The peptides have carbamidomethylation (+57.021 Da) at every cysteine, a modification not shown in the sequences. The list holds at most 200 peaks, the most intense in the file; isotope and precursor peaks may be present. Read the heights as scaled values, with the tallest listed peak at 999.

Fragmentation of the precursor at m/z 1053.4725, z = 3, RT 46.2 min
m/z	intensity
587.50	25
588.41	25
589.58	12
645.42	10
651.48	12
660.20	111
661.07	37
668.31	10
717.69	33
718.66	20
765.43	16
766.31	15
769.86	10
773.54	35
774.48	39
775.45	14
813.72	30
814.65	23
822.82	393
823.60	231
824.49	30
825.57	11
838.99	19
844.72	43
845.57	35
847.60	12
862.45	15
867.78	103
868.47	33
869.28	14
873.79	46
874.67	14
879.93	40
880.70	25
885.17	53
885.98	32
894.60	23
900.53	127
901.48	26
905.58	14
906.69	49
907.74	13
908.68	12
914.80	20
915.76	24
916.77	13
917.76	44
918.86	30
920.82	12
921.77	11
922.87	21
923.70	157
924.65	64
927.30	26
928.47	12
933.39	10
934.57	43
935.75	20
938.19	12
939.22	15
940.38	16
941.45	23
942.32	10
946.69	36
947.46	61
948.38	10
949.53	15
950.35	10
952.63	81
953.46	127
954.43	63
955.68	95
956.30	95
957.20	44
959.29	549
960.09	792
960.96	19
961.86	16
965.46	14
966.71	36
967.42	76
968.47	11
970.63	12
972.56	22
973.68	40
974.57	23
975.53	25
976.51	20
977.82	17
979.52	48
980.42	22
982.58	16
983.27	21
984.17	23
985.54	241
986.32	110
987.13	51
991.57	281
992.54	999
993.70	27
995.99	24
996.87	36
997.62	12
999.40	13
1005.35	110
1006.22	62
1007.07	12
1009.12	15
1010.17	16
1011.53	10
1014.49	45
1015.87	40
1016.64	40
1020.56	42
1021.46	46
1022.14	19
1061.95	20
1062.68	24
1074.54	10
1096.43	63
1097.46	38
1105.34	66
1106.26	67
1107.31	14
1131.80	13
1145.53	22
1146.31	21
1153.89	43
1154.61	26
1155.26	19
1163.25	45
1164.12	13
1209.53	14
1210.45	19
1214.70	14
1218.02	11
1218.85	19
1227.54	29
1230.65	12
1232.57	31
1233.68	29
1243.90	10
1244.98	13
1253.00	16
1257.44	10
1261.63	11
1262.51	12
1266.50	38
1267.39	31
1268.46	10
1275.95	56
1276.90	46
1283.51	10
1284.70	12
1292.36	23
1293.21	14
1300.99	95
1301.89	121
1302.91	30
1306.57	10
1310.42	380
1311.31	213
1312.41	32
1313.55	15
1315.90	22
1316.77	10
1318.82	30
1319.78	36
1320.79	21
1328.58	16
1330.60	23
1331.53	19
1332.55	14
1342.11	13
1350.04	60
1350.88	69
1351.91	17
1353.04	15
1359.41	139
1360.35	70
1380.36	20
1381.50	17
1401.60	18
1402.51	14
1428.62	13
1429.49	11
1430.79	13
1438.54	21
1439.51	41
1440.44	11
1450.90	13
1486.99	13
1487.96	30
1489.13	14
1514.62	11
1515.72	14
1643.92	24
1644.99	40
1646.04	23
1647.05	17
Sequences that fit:
1. IAPCPSQDS(ph)LYSDPLDSTSAQAGEGVQRK as its M+1 isotope [35%]
2. IAPCPSQDSLYS(ph)DPLDSTSAQAGEGVQRK as its M+1 isotope [30%]
3. IAPCPS(ph)QDSLYSDPLDSTSAQAGEGVQRK as its M+1 isotope [10%]
4. IAPCPSQDSLY(ph)SDPLDSTSAQAGEGVQRK as its M+1 isotope [5%]
5. something else [20%]
Fragment assignments, taking the likeliest candidate: y5 587.50 | y13 2+ 660.20 | y7 773.54 | y16 2+ 822.82 | y18 2+ 923.70 | y27-H3PO4 3+ or y26 3+ 959.29 | y9 972.56 | y19 2+ or b18-H2O 2+ 1005.35 | y24-H2O 2+ 1300.99 | y24 2+ 1310.42 | y13 1318.82 | y16 1643.92

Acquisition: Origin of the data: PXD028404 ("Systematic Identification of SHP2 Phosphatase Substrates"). Sample: Homo sapiens. Sample details: strain: HEK293 SHP2 knockout; material: cells; genotype: SHP2 C459S/D425A substrate-trapping mutant; treatment: EGF. Protease for the digest: trypsin. Which instrument and fragmentation? LTQ Orbitrap Velos and CID. Expect fragment mass errors of up to 0.5 m/z.